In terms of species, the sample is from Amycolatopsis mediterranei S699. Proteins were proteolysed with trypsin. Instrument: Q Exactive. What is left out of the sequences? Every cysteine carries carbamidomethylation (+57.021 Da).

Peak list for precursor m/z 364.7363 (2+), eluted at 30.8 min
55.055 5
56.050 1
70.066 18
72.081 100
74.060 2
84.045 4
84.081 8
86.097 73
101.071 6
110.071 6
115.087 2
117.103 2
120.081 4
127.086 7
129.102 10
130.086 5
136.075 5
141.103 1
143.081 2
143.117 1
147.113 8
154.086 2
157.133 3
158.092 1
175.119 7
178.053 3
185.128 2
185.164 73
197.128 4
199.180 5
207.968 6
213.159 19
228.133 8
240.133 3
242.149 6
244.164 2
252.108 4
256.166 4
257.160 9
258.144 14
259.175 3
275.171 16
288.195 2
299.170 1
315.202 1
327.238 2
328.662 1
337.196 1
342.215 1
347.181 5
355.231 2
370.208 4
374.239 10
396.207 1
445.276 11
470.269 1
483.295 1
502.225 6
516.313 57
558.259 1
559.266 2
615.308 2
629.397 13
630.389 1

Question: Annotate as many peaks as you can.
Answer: y1 +K 147.113, y2 +Q 275.171, y3 +V 374.239, y4 +A 445.276, y5 +A 516.313, y6 +L 629.397, y6^2 315.202, b2 +VL 213.159, b4 +AA 355.231, y1-H2O 129.102, y1-NH3 130.086, y2-H2O 257.160, y2-NH3 258.144, a2 185.164, a4 327.238, internal AA-CO 115.087, internal AA 143.081, internal LA-CO 157.133, internal LA 185.128, internal VQ 228.133, internal AAV 242.149, internal LAA 256.166, internal AVQ 299.170, internal AAVQ 370.208, immonium V 72.081, immonium Q-NH3 84.045, immonium K-NH3 84.081, immonium L/I 86.097, immonium Q 101.071

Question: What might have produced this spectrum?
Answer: VLAAVQK
P(correct): 99%
Also possible: -

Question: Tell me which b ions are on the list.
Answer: b2 and b4.

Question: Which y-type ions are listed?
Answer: y1, y2, y3, y4, y5 and y6.

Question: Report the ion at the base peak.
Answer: The peak at m/z 72.081 belongs to immonium V, i.e. the immonium ion of valine.